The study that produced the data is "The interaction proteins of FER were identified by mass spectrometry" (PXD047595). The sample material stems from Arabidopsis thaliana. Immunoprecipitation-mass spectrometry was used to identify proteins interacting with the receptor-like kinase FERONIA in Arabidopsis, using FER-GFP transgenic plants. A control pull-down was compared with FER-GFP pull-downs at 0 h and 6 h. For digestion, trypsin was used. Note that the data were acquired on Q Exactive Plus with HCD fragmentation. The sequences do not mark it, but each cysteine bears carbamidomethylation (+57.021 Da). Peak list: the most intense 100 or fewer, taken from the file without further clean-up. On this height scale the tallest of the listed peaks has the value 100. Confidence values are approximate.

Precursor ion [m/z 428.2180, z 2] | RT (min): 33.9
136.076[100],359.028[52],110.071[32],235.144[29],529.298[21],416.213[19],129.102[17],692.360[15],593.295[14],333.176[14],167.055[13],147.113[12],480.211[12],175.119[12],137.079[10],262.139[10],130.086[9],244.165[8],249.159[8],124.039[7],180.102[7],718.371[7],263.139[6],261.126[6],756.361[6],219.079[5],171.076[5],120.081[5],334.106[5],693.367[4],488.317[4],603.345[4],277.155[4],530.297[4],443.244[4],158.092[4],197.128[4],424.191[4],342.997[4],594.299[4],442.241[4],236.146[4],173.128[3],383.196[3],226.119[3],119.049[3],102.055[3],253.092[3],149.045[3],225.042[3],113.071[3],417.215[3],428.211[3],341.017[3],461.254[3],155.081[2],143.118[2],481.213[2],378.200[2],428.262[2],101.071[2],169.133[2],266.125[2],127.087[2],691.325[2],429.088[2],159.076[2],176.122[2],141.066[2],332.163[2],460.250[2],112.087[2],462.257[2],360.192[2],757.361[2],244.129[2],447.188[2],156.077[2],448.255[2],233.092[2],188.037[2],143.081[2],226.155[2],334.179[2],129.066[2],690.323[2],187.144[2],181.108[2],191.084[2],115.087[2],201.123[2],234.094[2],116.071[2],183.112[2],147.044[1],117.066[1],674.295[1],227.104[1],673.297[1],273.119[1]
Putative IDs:
  VYIM[+15.9949]ADK: 0.99
Backbone bonds with an ion: 6 of 6
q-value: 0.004
Protein: Green fluorescent protein (GFP, P42212)
Order not shown by the fragments: none
Annotated peaks:
mz,ion
136.076,imm(Y)
235.144,a2+
529.298,y5-CH4SO+
416.213,y4-CH4SO+
129.102,y1-H2O+
692.360,y6-CH4SO+
593.295,y5+
333.176,y3+
147.113,y1+
480.211,y4+
137.079,imm(Y) isotope
262.139,y2+
130.086,y1-NH3+
263.139,b2+
756.361,y6+
334.106,int. M[+15.9949]AD
693.367,y6-CH4SO+ isotope
530.297,b5-CH4SO+
424.191,int. YIM[+15.9949]
594.299,y5+ isotope
236.146,a2+ isotope
417.215,y4-CH4SO+ isotope
481.213,y4+ isotope
332.163,int. IM[+15.9949]A
757.361,y6+ isotope
244.129,y2-H2O+
447.188,int. IM[+15.9949]AD
334.179,y3+ isotope